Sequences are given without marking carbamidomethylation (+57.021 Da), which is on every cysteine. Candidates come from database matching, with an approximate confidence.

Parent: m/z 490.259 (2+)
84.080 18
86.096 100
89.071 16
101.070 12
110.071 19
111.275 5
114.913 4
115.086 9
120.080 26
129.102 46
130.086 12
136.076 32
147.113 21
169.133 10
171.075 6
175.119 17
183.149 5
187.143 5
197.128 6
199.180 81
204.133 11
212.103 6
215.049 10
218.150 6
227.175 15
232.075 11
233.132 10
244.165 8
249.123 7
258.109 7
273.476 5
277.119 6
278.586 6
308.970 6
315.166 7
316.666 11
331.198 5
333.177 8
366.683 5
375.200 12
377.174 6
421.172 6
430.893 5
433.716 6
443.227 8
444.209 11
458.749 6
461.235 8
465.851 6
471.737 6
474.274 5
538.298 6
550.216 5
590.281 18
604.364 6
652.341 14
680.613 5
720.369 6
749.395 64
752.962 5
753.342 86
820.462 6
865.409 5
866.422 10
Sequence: LIYEQEGK
Confidence: 99%
PTMs: none
Molecular formula: C44H70N10O15
Matched intensity: 58%
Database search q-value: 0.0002
Order not fixed by the main ion series: none
Identified fragments:
84.080 18 K-NH3 immonium
86.096 100 L/I immonium
89.071 16 ?
101.070 12 Q immonium
110.071 19 ?
111.275 5 ?
114.913 4 ?
115.086 9 ?
120.080 26 ?
129.102 46 y1-H2O
130.086 12 y1-NH3
136.076 32 Y immonium
147.113 21 y1
169.133 10 ?
171.075 6 ?
175.119 17 ?
183.149 5 ?
187.143 5 ?
197.128 6 ?
199.180 81 a2
204.133 11 y2
212.103 6 ?
215.049 10 ?
218.150 6 ?
227.175 15 b2
232.075 11 ?
233.132 10 ?
244.165 8 ?
249.123 7 ?
258.109 7 int EQ
273.476 5 ?
277.119 6 ?
278.586 6 ?
308.970 6 ?
315.166 7 y3-H2O
316.666 11 ?
331.198 5 ?
333.177 8 y3
366.683 5 ?
375.200 12 ?
377.174 6 y6++
421.172 6 int YEQ
430.893 5 ?
433.716 6 y7++
443.227 8 y4-H2O
444.209 11 y4-NH3
458.749 6 ?
461.235 8 y4
465.851 6 ?
471.737 6 ?
474.274 5 ?
538.298 6 ?
550.216 5 int YEQE
590.281 18 y5
604.364 6 ?
652.341 14 ?
680.613 5 ?
720.369 6 ?
749.395 64 ?
752.962 5 ?
753.342 86 y6
820.462 6 ?
865.409 5 ?
866.422 10 y7

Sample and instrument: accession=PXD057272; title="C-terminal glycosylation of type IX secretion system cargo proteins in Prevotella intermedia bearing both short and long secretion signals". The sample was obtained from Prevotella intermedia ATCC 25611 = DSM 20706. Sample details: strain: ATCC 25611; medium: brain-heart infusion and tryptic soy broth with hemin, vitamin K and cysteine; time: 24 h growth. Proteins were cut into peptides with trypsin. The experiment used Orbitrap Fusion Lumos as its mass spectrometer.